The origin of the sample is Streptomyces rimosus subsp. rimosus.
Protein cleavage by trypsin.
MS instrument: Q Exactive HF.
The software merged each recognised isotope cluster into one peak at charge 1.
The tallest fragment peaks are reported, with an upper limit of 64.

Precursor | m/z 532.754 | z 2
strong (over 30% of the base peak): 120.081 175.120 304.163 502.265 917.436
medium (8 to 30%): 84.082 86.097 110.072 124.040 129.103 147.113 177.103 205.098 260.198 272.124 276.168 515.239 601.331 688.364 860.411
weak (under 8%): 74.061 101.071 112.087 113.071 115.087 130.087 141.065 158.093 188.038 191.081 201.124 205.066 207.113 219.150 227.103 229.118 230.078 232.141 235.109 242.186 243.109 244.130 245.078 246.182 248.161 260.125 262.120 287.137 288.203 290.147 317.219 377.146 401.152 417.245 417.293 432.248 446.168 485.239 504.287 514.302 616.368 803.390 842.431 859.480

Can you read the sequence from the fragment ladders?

The precursor ion at m/z 532.754 carries charge 2+, so its neutral mass is 1063.493 Da.

y ions: C-terminus first, starting mass water plus a proton (19.018):
y1 175.120: +156.102 = R
y2 276.168: +101.048 = T
y4 502.265: +226.097 = a mass that would fit E + P
y5 601.331: +99.066 = V
y6 688.364: +87.033 = S
y7 803.390: +115.026 = D
y8 860.411: +57.021 = G
y9 917.436: +57.025 = G
What remains between the final y ion and the whole peptide (MH+)? 147.06 = F

The b series is read from the N-terminus and starts from a proton (1.007):
b2 205.098: +204.091 = a mass that would fit F + G
b3 262.120: +57.022 = G
b4 377.146: +115.026 = D

These steps get as far as FGGDSV<gap 226.097>TR, leaving the gaps open.

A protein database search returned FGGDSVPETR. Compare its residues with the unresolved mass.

The gap of 226.097 is PE, calculated 226.095.
Total: 1063.493 Da calculated, 1063.493 Da from the precursor.

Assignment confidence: 99%
Fragment assignments:
- 175.120: y1
- 276.168: y2
- 502.265: y4
- 601.331: y5
- 688.364: y6
- 803.390: y7
- 860.411: y8
- 917.436: y9
- 205.098: b2
- 262.120: b3
- 377.146: b4
- 158.093: y1-NH3
- 485.239: y4-NH3
- 446.168: b5-H2O
- 177.103: a2
- 227.103: int. PE
- 230.078: int. GGD
- 74.061: Imm-T
- 112.087: Imm-R-NH3
- 120.081: Imm-F